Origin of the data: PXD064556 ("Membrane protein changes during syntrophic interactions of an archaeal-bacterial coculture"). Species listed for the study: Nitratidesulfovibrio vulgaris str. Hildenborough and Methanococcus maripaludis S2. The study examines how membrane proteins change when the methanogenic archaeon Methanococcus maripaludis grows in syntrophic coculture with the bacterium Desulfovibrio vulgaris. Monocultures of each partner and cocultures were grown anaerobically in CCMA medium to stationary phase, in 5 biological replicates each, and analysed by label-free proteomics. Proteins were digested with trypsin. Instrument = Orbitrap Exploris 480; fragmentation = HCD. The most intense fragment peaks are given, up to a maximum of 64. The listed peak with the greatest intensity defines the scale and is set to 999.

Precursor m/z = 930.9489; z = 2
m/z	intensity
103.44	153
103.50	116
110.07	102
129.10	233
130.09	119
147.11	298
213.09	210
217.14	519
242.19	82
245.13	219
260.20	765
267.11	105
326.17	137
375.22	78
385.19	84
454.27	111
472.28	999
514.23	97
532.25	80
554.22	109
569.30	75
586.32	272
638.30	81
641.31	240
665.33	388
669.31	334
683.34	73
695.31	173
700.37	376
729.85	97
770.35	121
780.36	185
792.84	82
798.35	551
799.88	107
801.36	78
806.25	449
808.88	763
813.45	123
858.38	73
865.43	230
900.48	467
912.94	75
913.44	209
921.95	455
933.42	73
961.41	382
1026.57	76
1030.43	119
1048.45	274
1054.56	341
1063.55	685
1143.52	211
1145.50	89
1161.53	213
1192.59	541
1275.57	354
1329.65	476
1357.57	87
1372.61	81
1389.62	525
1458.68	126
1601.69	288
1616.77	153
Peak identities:
y4	472.28
y2	260.20
y14 2+	808.88
y9	1063.55
b7	798.35
y10	1192.59
b12	1389.62
a2	217.14
y11	1329.65
y8	900.48
parent-H2O 2+	921.95
y11 2+	665.33
b8	961.41
y6	700.37
b11	1275.57
b6	669.31
y1	147.11
b14	1601.69
b9	1048.45
y5	586.32
a6	641.31
y1-H2O	129.10
y15 2+	865.43
b2	245.13
b10	1161.53
b10-H2O	1143.52
int. PD	213.09
b12 2+	695.31
y14	1616.77
int. PDL	326.17
y12	1458.68
y7	813.45
a7	770.35
b9-H2O	1030.43
y1-NH3	130.09
y4-H2O	454.27
y14-H2O 2+	799.88
int. EH	267.11
imm. H	110.07
b5-H2O	514.23
y12 2+	729.85
b4-H2O	385.19
y2-H2O	242.19
b14-NH3 2+	792.84
b5	532.25
b14 2+	801.36
y3	375.22
y5-NH3	569.30
a8	933.42
y6-NH3	683.34
Peptide call: MIGTEHEYSINNPDLK [0.99]
Calculated mass: 1859.8724 Da
Mass error: +5.8 ppm
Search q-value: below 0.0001
Protein: Gamma-glutamyl:cysteine ligase YbdK (ATP-grasp superfamily) (MMP0437, Q6M035)
Protein positions: 1-16
Stretches of unproven order: G3-T4